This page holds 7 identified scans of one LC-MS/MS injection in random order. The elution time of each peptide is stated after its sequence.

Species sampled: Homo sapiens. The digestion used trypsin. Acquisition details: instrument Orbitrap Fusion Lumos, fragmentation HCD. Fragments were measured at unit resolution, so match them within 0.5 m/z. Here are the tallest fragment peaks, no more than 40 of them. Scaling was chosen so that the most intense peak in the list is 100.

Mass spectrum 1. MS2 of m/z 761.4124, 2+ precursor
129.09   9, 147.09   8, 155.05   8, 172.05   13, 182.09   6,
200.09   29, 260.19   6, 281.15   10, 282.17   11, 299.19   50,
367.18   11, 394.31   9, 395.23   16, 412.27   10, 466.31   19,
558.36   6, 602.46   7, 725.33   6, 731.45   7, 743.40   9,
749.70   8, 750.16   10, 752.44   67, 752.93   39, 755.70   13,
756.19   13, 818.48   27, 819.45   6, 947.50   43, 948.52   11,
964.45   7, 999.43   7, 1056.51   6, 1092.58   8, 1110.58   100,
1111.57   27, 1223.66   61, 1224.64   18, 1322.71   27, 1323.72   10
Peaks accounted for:
m/z 147.09: y1
m/z 260.19: y2
m/z 602.46: y5
m/z 731.45: y6
m/z 818.48: y7
m/z 947.50: y8
m/z 1110.58: y9
m/z 1223.66: y10
m/z 1322.71: y11
m/z 200.09: b2
m/z 299.19: b3
m/z 412.27: b4
m/z 129.09: y1-H2O
m/z 1092.58: y9-H2O
m/z 182.09: b2-H2O
m/z 281.15: b3-H2O
m/z 282.17: b3-NH3
m/z 394.31: b4-H2O
m/z 395.23: b4-NH3
m/z 558.36: b5-NH3
m/z 172.05: a2
m/z 752.44: prec-H2O²⁺
m/z 819.45: y7 iso1
m/z 948.52: y8 iso1
m/z 1111.57: y9 iso1
m/z 1224.64: y10 iso1
m/z 1323.72: y11 iso1
Peptide matches:
- QAVIYESEQTLIK 99%
Eluted at 77.3 min

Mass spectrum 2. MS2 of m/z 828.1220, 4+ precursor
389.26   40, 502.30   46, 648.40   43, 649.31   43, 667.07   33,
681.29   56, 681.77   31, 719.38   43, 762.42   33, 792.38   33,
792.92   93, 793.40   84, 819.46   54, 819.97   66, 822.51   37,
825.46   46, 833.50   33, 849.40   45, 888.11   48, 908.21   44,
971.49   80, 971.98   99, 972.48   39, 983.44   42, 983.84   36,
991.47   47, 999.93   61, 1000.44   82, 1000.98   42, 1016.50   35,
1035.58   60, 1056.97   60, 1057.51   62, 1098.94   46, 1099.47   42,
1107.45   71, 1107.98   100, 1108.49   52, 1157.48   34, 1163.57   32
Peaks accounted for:
m/z 648.40: y6
m/z 762.42: y7
m/z 833.50: y8
m/z 991.47: y10
m/z 792.92: y16²⁺
m/z 849.40: y17²⁺
m/z 1000.44: y20²⁺
m/z 1056.97: y21²⁺
m/z 1107.98: y22²⁺
m/z 1157.48: y23²⁺
m/z 389.26: b4
m/z 502.30: b5
m/z 649.31: b6
m/z 971.49: y19²⁺ or b18-H2O²⁺
Peptide matches:
- GSDELFSTC[Carbamidomethyl]VTNGPFIM[Oxidation]SSNSASAANGNDSKK 99%
Eluted at 89.7 min

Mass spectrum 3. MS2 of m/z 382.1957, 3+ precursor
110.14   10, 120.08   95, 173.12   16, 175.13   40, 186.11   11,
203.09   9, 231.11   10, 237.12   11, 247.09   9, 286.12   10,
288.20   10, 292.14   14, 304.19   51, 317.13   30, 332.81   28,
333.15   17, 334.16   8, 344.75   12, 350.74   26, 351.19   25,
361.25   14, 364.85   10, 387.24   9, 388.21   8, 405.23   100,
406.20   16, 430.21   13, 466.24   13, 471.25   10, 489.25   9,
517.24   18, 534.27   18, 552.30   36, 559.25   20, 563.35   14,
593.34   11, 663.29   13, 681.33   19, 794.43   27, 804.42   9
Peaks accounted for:
m/z 175.13: y1
m/z 304.19: y2
m/z 405.23: y3
m/z 203.09: y3²⁺
m/z 552.30: y4
m/z 681.33: y5
m/z 794.43: y6
m/z 466.24: y7²⁺
m/z 351.19: b3
m/z 593.34: b5
m/z 286.12: y2-H2O
m/z 387.24: y3-H2O
m/z 534.27: y4-H2O
m/z 663.29: y5-H2O
m/z 333.15: b3-H2O
m/z 288.20: b5-H2O²⁺
m/z 186.11: a2
m/z 110.14: H immonium
m/z 120.08: F immonium
m/z 406.20: y3 iso1
Peptide matches:
- NVHLEFTER 99%
Eluted at 53.8 min

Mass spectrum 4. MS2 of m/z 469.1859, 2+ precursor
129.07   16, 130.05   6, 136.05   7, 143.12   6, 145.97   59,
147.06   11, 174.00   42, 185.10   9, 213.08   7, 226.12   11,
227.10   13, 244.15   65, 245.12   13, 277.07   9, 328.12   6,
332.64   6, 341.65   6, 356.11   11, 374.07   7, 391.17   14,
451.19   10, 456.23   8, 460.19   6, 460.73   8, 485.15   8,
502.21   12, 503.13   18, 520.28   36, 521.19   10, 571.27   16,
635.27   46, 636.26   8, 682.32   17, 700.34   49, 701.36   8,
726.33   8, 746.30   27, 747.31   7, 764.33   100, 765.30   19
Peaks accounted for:
m/z 147.06: y1
m/z 244.15: y2
m/z 391.17: y3
m/z 520.28: y4
m/z 635.27: y5
m/z 764.33: y6
m/z 174.00: b1
m/z 129.07: y1-H2O
m/z 226.12: y2-H2O
m/z 227.10: y2-NH3
m/z 502.21: y4-H2O
m/z 746.30: y6-H2O
m/z 145.97: a1
m/z 460.19: prec-H2O²⁺
m/z 521.19: y4 iso1
m/z 636.26: y5 iso1
m/z 765.30: y6 iso1
Peptide matches:
- [Acetyl]-MEDEM[Oxidation]PK 99%
Eluted at 33.8 min

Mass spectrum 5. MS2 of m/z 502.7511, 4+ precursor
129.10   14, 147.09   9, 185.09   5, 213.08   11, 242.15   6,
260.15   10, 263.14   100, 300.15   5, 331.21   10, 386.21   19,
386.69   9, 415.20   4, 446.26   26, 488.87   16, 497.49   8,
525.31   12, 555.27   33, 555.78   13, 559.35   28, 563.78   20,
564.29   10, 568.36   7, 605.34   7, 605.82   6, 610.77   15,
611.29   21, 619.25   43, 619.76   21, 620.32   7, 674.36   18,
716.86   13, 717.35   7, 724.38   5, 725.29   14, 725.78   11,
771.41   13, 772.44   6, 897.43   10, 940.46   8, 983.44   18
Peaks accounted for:
m/z 147.09: y1
m/z 331.21: y3
m/z 446.26: y4
m/z 559.35: y5
m/z 674.36: y6
m/z 771.41: y7
m/z 386.21: y7²⁺
m/z 940.46: y17²⁺
m/z 897.43: b8
m/z 555.27: b10²⁺
m/z 619.25: b11²⁺
m/z 725.29: b13²⁺
m/z 129.10: y1-H2O
m/z 488.87: b9-H2O²⁺
m/z 260.15: y2 or b2
m/z 610.77: b11-NH3²⁺ or b11-H2O²⁺
m/z 772.44: y7 iso1
Peptide matches:
- KMNGTLDHPDQPDLDAIK 99%
Eluted at 61.1 min

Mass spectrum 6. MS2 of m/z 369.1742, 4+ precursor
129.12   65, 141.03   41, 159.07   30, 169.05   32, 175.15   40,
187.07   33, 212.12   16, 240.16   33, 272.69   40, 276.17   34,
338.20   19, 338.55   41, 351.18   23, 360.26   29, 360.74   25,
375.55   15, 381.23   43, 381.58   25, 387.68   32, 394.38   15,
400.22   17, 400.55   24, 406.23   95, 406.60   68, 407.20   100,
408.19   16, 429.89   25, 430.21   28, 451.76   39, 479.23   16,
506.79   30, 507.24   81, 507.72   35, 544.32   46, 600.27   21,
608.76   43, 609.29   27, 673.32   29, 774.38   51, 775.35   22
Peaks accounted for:
m/z 175.15: y1
m/z 276.17: y2
m/z 407.20: y3
m/z 544.32: y4
m/z 272.69: y4²⁺
m/z 673.32: y5
m/z 774.38: y6
m/z 387.68: y6²⁺
m/z 451.76: y7²⁺
m/z 608.76: y10²⁺
m/z 406.23: y10³⁺
m/z 430.21: y11³⁺
m/z 187.07: b2
m/z 169.05: b2-H2O
m/z 159.07: a2
m/z 400.22: b11³⁺ or y10-H2O³⁺
m/z 408.19: y3 iso1
m/z 775.35: y6 iso1
Peptide matches:
- EGAGEQKTEHMTR 99%
Eluted at 14.3 min

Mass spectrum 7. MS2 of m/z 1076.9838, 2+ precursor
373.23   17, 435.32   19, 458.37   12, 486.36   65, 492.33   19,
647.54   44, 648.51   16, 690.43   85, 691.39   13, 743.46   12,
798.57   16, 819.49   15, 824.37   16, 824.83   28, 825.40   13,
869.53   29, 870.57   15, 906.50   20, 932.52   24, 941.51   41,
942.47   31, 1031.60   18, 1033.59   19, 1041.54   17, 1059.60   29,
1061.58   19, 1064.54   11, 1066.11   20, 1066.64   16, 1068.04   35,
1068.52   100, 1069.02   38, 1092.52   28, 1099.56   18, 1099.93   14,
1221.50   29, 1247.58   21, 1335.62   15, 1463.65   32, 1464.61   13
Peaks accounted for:
m/z 435.32: y3
m/z 492.33: y4
m/z 690.43: y6
m/z 932.52: y8
m/z 1061.58: y9
m/z 1247.58: y10
m/z 373.23: b3
m/z 486.36: b4
m/z 743.46: b6
m/z 906.50: b7
m/z 1092.52: b8
m/z 1221.50: b9
m/z 1335.62: b10
m/z 1463.65: b11
m/z 458.37: a4
m/z 1064.54: a8
m/z 1068.04: prec-H2O²⁺
m/z 691.39: y6 iso1
m/z 1464.61: b11 iso1
Peptide matches:
- RSEIPC[Carbamidomethyl]YWENQPTGC[Carbamidomethyl]QK 99%
Eluted at 63.8 min